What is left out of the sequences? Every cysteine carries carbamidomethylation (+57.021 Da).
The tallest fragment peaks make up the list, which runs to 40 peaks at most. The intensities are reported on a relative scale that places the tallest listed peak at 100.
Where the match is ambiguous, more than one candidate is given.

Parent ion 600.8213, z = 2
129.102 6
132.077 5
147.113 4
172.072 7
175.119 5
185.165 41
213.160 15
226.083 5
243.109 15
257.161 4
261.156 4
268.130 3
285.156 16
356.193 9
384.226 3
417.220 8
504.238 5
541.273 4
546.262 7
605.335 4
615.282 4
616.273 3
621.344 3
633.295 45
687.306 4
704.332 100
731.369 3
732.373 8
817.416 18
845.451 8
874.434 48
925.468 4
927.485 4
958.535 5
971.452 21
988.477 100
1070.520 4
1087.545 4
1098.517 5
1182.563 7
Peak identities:
175.119 y1+ +R
417.220 y3+ +NQ
546.262 y4+ +E
633.295 y5+ +S
704.332 y6+ +A
817.416 y7+ +L
874.434 y8+ +G
988.477 y9+ +N
1087.545 y10+ +V
213.160 b2+ +LV
384.226 b4+ +NG
615.282 y5-H2O+
616.273 y5-NH3+
687.306 y6-NH3+
971.452 y9-NH3+
1070.520 y10-NH3+
185.165 a2+
172.072 int(NG)
243.109 int(NQ)
285.156 int(NGL)
356.193 int(NGLA)
Candidates:
1) LVNGLASENQR | 99%
PTMs: none; Calculated mass: 1199.6258 Da; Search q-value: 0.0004; Precursor neutral mass: 1199.628 Da

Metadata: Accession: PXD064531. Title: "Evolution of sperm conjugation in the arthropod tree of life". Protease used: trypsin. Instrument: Orbitrap Fusion Lumos.